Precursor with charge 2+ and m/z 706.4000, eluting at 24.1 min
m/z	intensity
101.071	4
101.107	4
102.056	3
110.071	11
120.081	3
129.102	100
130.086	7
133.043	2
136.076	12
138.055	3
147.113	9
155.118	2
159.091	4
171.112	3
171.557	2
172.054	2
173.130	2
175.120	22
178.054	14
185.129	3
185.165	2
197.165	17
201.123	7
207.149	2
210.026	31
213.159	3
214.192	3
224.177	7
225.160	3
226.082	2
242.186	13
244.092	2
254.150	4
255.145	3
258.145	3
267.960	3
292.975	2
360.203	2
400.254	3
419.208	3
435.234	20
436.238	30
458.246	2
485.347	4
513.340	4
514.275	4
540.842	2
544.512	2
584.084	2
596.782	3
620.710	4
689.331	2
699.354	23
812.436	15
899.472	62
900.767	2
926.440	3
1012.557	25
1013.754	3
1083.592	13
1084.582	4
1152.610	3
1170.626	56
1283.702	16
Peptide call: KLSAISLGQGQGPR
Confidence: fairly confident
Modifications: none
Elemental formula: C60H106N20O19
Error: -6.3 ppm
Source protein: Dynein axonemal heavy chain 1 (DNAH1, Q9P2D7)
Location: 3699-3712
Species: Homo sapiens
Neutral mass: 1410.785 Da
Assignments:
101.071 → Imm-Q
101.107 → a1
171.112 → internal-LG
173.130 → internal-LS-28
175.120 → y1
185.129 → internal-AI
201.123 → internal-LS
214.192 → a2
224.177 → b2-18
225.160 → b2-17
242.186 → b2
255.145 → y2-17
258.145 → internal-SLG
400.254 → b4
485.347 → a5
513.340 → b5
514.275 → y5
699.354 → y7
812.436 → y8
899.472 → y9
1012.557 → y10
1083.592 → y11
1152.610 → y12-18
1170.626 → y12
1283.702 → y13

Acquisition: The sample material stems from Homo sapiens. Recorded for this sample: material: ejaculated spermatozoa. Digested with trypsin. Method used for fragmentation: HCD.